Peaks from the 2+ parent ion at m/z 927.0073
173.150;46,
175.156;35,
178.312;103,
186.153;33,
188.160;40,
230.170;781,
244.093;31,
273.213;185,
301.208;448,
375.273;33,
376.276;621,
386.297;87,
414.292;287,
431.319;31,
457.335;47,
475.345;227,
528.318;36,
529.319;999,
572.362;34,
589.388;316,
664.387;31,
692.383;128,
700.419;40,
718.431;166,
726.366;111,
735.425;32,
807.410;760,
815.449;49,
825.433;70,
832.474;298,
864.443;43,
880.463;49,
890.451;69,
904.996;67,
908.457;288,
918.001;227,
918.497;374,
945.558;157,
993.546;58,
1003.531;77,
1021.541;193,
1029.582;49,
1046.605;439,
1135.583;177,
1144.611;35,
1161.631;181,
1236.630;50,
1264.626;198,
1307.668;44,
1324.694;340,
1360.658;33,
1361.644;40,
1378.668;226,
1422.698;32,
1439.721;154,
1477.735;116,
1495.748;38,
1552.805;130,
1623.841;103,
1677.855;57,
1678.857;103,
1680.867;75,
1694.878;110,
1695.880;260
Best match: [TMT6plex]-ALDYDTLNENVK[TMT6plex]
Reliability: 99%
Mods: a TMT 6/10/11-plex tag on the N-terminus and a TMT 6/10/11-plex tag on K12 | Chemical formula: C76[13C]8H135N17[15N]2O27 | Share of listed intensity explained: 87% | Bonds covered: 11 of 11 | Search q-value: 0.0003 | Species: Arabidopsis thaliana | Order not shown by the fragments: none
Annotation: 230.170 -> whole tag, 244.093 -> internal-NE, 273.213 -> a1+, 301.208 -> b1+, 376.276 -> y1+, 386.297 -> a2+, 414.292 -> b2+, 457.335 -> y2-H2O+, 475.345 -> y2+, 529.319 -> b3+, 572.362 -> y3-NH3+, 589.388 -> y3+, 664.387 -> a4+, 692.383 -> b4+, 700.419 -> y4-H2O+, 718.431 -> y4+, 807.410 -> b5+, 815.449 -> y5-NH3+, 832.474 -> y5+, 880.463 -> a6+, 890.451 -> b6-H2O+, 908.457 -> b6+, 918.001 -> precursor-H2O++, 918.497 -> precursor-NH3++, 945.558 -> y6+, 993.546 -> a7+, 1003.531 -> b7-H2O+, 1021.541 -> b7+, 1029.582 -> y7-NH3+, 1046.605 -> y7+, 1135.583 -> b8+, 1144.611 -> y8-NH3+, 1161.631 -> y8+, 1236.630 -> a9+, 1264.626 -> b9+, 1307.668 -> y9-NH3+, 1324.694 -> y9+, 1360.658 -> b10-H2O+, 1361.644 -> b10-NH3+, 1378.668 -> b10+, 1422.698 -> y10-NH3+, 1439.721 -> y10+, 1477.735 -> b11+, 1552.805 -> y11+

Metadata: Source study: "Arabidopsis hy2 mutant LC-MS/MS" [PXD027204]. The sample is from Arabidopsis thaliana. Enzymatic digestion was performed using trypsin. Instrument: Orbitrap Fusion Lumos, HCD.